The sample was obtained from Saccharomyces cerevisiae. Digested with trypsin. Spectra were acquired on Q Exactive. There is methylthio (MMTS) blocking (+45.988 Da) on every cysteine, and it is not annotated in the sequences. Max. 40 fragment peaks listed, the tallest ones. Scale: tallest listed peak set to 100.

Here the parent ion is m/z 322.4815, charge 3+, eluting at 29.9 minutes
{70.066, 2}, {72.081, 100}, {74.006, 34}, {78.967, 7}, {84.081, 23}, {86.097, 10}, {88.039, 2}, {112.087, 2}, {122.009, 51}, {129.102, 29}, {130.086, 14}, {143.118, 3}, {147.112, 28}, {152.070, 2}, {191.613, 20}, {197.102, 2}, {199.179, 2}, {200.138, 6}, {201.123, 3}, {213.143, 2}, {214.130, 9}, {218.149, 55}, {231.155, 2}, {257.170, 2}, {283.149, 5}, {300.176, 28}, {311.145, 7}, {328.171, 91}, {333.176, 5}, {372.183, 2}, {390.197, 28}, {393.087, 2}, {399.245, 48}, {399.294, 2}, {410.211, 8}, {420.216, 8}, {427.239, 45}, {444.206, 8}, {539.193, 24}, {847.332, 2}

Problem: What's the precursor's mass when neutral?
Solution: 964.423 Da, the result of (m/z minus 1.00728) times 3.

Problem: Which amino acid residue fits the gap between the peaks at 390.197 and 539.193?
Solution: The residue matching the gap of 148.996 is cysteine (C) with methylthio (MMTS) blocking, residue mass 148.997.

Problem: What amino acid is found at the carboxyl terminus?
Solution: K, lysine.

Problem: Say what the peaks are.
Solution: immonium V = 72.081, immonium K-NH3 = 84.081, immonium D = 88.039, immonium R-NH3 = 112.087, y1-H2O = 129.102, y1-NH3 = 130.086, y1 = 147.112, b2-NH3 = 197.102, y2-H2O = 200.138, y2-NH3 = 201.123, b2 = 214.130, y2 = 218.149, a3 = 300.176, b3-NH3 = 311.145, b3 = 328.171, y3 = 333.176, y4-H2O = 372.183, y4 = 390.197, CGDA internal = 393.087, a4 = 399.245, b4-NH3 = 410.211, b4 = 427.239, y5 = 539.193

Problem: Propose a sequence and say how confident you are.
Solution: RGNVCGDAK (99%)

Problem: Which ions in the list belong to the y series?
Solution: y1, y2, y3, y4 and y5.

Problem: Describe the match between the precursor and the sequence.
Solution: Error in ppm: +0.8 (calculated m/z 322.4812).

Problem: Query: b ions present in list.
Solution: b2, b3 and b4.

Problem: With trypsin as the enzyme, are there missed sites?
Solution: Count: 1. Location: after R1.